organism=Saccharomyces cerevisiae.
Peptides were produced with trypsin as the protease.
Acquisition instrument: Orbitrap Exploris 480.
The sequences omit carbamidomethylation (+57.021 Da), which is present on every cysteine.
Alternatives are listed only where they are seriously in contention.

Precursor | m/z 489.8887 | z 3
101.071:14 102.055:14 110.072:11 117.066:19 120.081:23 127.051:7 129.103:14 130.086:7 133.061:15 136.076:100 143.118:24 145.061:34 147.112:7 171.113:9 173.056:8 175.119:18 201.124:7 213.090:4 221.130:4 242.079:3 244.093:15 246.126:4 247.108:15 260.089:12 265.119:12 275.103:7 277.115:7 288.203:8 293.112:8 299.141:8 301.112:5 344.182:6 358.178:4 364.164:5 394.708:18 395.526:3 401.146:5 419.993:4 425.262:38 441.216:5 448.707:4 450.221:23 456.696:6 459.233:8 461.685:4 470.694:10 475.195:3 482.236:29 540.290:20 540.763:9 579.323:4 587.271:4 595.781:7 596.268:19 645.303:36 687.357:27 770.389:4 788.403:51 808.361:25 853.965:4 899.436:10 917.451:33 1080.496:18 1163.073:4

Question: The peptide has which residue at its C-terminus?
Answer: Arginine, symbol R.

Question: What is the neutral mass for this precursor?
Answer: It is 1466.644 Da, since (m/z − 1.00728) × 3 gives that value.

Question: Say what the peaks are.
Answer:
* 175.119 = y(1)
* 288.203 = y(2)
* 425.262 = y(3)
* 540.290 = y(4)
* 687.357 = y(5)
* 344.182 = y(5)²⁺
* 788.403 = y(6)
* 394.708 = y(6)²⁺
* 917.451 = y(7)
* 459.233 = y(7)²⁺
* 1080.496 = y(8)
* 540.763 = y(8)²⁺
* 145.061 = b(2)
* 260.089 = b(3)
* 770.389 = y(6)-H2O
* 899.436 = y(7)-H2O
* 450.221 = y(7)-H2O²⁺
* 595.781 = y(9)-H2O²⁺
* 596.268 = y(9)-NH3²⁺
* 127.051 = b(2)-H2O
* 242.079 = b(3)-H2O
* 117.066 = a(2)
* 173.056 = internal GD
* 244.093 = internal DQ
* 265.119 = internal YE-CO
* 275.103 = internal YE-H2O
* 293.112 = internal YE
* 301.112 = internal GDQ
* 101.071 = Imm-Q
* 102.055 = Imm-E
* 110.072 = Imm-H
* 120.081 = Imm-F
* 136.076 = Imm-Y

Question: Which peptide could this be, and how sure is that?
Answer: SGDQYETFDHLR (prob. 99%)

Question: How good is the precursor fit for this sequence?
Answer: Theoretical m/z = 489.8882, thus error = +1.1 ppm.

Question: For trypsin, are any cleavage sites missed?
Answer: None.

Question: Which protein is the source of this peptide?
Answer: Protoporphyrinogen oxidase (HEM14, P40012), residues 319 to 330.

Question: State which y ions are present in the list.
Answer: y1, y2, y3, y4, y5, y6, y7 and y8.